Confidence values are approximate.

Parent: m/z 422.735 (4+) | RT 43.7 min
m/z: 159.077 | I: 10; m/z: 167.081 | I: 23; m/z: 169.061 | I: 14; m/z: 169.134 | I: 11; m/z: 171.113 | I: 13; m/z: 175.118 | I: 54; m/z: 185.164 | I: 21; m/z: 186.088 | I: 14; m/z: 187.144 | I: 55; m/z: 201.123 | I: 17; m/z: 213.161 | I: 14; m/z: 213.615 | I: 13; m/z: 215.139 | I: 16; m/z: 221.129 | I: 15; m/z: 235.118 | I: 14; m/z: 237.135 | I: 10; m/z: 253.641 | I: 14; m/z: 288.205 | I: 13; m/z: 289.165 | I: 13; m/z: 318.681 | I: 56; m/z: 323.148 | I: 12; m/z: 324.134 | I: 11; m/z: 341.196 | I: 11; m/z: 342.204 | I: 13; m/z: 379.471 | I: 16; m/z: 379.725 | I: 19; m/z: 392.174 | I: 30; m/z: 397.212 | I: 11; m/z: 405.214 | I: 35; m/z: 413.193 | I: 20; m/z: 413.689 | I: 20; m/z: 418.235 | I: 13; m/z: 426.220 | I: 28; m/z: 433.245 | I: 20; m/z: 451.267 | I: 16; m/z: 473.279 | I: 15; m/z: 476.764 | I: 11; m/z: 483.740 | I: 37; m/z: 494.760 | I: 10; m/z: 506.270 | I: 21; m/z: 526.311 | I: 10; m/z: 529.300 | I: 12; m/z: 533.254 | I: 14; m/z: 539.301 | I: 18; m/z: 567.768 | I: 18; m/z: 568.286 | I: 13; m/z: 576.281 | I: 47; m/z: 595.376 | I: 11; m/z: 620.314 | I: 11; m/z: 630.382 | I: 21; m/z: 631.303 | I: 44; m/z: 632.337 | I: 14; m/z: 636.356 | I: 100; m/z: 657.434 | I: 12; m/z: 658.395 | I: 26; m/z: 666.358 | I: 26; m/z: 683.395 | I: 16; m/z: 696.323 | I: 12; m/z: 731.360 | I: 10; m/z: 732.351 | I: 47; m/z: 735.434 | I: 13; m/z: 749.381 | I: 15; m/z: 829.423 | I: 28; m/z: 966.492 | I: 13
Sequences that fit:
#1 DGPPHHVLVVPLHNR with an M+1 precursor (90%)
Order taken from the database: D1-G2, P4-V9
What each peak is:
175.118	y1
213.615	y3^2+
289.165	y2
318.681	y5^2+
379.471	y13^4+
379.725	y13^4+ isotope
418.235	prec-17^4+
426.220	y3
473.279	y12^3+
539.301	y4
636.356	y5
683.395	internal PHHVLV
735.434	y6

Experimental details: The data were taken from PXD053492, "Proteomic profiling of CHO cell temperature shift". Taxon: Cricetulus griseus. The protease here was trypsin. Fragmentation by HCD; spectra measured on Orbitrap Eclipse.